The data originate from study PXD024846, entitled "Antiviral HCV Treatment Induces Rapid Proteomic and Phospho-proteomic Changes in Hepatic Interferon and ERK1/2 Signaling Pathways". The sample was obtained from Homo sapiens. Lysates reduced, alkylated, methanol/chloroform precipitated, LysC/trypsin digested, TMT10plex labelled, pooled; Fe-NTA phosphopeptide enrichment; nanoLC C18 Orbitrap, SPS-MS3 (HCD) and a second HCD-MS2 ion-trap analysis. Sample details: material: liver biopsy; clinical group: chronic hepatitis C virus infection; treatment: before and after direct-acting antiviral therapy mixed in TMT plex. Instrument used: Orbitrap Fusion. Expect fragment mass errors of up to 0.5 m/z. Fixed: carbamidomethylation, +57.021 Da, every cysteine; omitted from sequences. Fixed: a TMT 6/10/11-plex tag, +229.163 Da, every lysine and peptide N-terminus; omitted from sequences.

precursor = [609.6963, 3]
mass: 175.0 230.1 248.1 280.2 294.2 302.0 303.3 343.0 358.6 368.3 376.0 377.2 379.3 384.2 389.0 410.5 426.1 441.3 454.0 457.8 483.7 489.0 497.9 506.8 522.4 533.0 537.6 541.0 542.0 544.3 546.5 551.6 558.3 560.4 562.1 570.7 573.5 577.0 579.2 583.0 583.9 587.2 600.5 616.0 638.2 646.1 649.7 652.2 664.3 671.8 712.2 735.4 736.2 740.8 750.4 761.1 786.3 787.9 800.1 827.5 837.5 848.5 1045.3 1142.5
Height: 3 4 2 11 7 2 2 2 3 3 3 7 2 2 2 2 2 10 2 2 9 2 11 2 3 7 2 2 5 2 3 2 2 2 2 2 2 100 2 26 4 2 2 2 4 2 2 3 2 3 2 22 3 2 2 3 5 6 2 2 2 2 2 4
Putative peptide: KPS[Phospho]QLPVYK [confident, 99%]
Elemental formula: C74[13C]12H143N15[15N]3O22P
Precursor error: -0.3 ppm
Precursor neutral mass: 1826.067 Da
Order taken from the database: P2-Q4, V7-Y8
Fragment matches: 294.2 [b1²⁺], 368.3 [y4²⁺], 376.0 [y1], 377.2 [b3-H3PO4²⁺], 441.3 [b4-H3PO4²⁺], 497.9 [b5-H3PO4²⁺], 577.0 [p-H3PO4³⁺], 587.2 [b1], 638.2 [y3], 735.4 [y4], 736.2 [y4 isotope], 848.5 [y5], 1142.5 [y8-H3PO4]